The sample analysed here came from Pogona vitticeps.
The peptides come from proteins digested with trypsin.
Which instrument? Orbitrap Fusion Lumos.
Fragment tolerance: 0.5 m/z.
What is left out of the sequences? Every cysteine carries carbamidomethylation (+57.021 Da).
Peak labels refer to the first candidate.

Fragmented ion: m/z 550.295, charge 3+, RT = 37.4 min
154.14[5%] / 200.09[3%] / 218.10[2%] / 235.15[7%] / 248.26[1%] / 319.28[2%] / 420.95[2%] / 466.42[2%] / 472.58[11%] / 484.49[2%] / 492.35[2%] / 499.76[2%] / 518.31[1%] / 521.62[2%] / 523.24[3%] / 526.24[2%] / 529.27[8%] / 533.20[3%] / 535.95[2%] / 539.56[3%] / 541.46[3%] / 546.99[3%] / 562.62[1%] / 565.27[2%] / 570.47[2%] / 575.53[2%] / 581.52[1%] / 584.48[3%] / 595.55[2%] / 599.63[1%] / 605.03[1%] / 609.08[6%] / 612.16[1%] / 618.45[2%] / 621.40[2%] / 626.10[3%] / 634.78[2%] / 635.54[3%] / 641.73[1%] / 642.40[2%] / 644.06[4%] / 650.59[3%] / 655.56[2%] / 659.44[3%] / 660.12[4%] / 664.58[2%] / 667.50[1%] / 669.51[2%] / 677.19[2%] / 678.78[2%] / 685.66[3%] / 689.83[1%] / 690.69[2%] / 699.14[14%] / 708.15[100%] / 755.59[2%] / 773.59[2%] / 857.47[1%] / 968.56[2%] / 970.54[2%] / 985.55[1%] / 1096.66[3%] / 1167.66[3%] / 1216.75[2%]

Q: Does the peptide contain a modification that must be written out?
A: Yes, specifically oxidation on M2.

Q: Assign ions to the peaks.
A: 235.15 is b2, 472.58 is y14³⁺, 521.62 is y15³⁺, 609.08 is y12²⁺, 650.59 is y13-H2O²⁺, 659.44 is y13²⁺, 699.14 is y14-H2O²⁺, 708.15 is y14²⁺

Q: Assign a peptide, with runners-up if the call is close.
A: SM[Oxidation]PTSGAIDRVAKATK (confidence 0.99)

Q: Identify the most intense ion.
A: mz=708.15; ion=y14²⁺; description=the last 14 residues (PTSGAIDRVAKATK), charge 2+

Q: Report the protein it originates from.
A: Phosphoglucomutase-1 isoform X2 (PGM1, A0A6J0URR4), residues 338 to 353.